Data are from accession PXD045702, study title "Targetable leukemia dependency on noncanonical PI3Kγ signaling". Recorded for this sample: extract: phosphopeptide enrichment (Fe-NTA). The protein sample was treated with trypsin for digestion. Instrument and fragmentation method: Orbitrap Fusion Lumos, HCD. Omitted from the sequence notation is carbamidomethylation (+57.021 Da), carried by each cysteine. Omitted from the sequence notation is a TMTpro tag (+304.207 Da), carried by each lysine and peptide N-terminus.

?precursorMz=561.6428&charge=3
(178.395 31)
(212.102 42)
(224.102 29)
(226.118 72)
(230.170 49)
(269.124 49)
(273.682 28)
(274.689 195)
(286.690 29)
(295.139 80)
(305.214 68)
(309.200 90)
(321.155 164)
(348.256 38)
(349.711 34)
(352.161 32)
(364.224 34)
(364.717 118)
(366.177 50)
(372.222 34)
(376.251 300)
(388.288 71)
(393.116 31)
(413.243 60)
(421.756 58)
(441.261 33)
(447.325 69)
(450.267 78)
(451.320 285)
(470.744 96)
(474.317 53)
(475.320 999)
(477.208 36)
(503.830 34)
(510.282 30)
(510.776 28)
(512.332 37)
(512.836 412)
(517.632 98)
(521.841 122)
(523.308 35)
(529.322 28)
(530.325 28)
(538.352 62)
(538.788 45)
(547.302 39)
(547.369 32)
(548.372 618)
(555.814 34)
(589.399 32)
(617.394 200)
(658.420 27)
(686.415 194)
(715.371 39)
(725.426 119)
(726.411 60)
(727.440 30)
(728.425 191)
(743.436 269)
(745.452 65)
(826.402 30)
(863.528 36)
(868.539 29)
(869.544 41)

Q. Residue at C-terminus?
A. K = lysine.

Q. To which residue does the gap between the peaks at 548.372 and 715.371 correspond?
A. Measured gap 166.999 versus residue mass 166.998: a match to serine (S) with phosphorylation.

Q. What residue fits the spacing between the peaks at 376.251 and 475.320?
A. That is a gap of 99.069, so it matches valine (V) (residue mass 99.068).

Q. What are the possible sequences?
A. {"AVPNGPQS[Phospho]PK": "99%"}

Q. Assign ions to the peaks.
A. int(PN) = 212.102, int(PQ) = 226.118, int(PNG) = 269.124, y2++ = 274.689, tag ion = 305.214, y3-H3PO4++ = 309.200, a1 = 348.256, int(PNGP) = 366.177, b1 = 376.251, int(PQS[Phospho]) = 393.116, y5-H3PO4++ = 421.756, a2 = 447.325, y6-H3PO4++ = 450.267, y1 = 451.320, y5++ = 470.744, b2 = 475.320, y2 = 548.372, y8-H3PO4++ = 555.814, y3-H3PO4 = 617.394, a4 = 658.420, b4 = 686.415, y3 = 715.371, b5-H2O = 725.426, b5-NH3 = 726.411, b5 = 743.436, y4-H3PO4 = 745.452, y4-NH3 = 826.402

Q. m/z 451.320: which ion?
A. Peak m/z 451.320 -> y1: the last residue (K), charge 1+.

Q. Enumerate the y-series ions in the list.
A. y1, y2, y3 and y5.